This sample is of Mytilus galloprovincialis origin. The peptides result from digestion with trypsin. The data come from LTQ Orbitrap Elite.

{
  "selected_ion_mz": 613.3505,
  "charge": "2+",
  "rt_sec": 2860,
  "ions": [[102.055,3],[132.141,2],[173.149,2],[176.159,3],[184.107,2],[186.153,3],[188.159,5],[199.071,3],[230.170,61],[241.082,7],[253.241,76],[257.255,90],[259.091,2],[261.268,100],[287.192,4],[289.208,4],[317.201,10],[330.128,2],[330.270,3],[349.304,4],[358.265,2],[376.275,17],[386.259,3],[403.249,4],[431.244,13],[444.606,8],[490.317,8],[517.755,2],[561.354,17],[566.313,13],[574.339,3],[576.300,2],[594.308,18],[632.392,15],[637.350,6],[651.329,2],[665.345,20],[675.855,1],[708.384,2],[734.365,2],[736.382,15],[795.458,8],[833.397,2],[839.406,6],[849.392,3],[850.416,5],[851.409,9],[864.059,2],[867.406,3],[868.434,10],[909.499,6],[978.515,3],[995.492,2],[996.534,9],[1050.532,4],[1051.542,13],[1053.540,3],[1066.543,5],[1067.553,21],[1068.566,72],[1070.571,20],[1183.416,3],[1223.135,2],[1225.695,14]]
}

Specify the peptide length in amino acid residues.
7 residues in total.

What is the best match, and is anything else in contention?
[TMT6plex]-SNYAANK[TMT6plex], firm

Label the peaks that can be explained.
whole tag at 230.170; a1 at 289.208; b1 at 317.201; y1-H2O at 358.265; y1 at 376.275; a2 at 403.249; b2 at 431.244; y2 at 490.317; y3 at 561.354; a3 at 566.313; b3-H2O at 576.300; b3 at 594.308; y4 at 632.392; a4 at 637.350; b4 at 665.345; a5 at 708.384; b5 at 736.382; y5 at 795.458; b6-NH3 at 833.397; b6 at 850.416; y6 at 909.499; precursor at 1225.695

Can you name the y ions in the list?
y1, y2, y3, y4, y5 and y6.

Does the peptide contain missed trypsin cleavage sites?
No, none.

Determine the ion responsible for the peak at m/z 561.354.
Peak m/z 561.354 -> y3: the last 3 residues (ANK), charge 1+.

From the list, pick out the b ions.
b1, b2, b3, b4, b5 and b6.